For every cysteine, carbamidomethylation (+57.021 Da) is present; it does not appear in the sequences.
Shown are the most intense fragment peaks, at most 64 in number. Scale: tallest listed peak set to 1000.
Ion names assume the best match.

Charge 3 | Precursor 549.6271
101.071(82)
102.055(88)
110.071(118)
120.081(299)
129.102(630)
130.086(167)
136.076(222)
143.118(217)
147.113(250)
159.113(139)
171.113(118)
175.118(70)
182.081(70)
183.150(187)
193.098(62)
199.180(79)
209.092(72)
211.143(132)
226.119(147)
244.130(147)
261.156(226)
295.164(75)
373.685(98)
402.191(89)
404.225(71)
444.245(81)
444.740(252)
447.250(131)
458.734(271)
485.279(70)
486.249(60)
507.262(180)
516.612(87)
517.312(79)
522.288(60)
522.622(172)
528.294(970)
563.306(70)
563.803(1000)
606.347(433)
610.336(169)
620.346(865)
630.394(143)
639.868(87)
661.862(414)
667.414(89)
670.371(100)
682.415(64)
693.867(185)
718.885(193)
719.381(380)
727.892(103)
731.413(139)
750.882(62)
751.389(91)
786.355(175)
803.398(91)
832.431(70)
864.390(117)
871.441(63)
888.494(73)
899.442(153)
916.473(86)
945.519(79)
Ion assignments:
147.113  y1
261.156  y2
731.413  y6
373.685  b5(2+)
402.191  b6(2+)
916.473  b7
458.734  b7(2+)
507.262  b8(2+)
563.803  b9(2+)
620.346  b10(2+)
693.867  b11(2+)
750.882  b12(2+)
129.102  y1-H2O
130.086  y1-NH3
244.130  y2-NH3
667.414  y6-CH4SO
727.892  y12-NH3(2+)
786.355  b6-NH3
899.442  b7-NH3
528.294  prec-CH4SO(3+)
102.055  imm(E)
120.081  imm(F)
751.389  b12(2+) isotope
Candidate peptides:
1. [+27.9949]-FRREEGIPLLM[+15.9949]NK: very low, 30%

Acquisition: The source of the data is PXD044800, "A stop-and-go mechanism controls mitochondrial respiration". The sample material stems from Saccharomyces cerevisiae. The study asks how assembly of respiratory complex IV and ATP synthase (complex V) is coordinated in yeast mitochondria, identifying the protein Mra1 as a brake on complex IV assembly. Mitochondria from wild-type and knockout yeast were analysed by complexome profiling (blue-native gel slices) and by differential label-free proteomics of triplicate mitochondrial preparations. Protease for the digest: trypsin. Run on Orbitrap Exploris 480.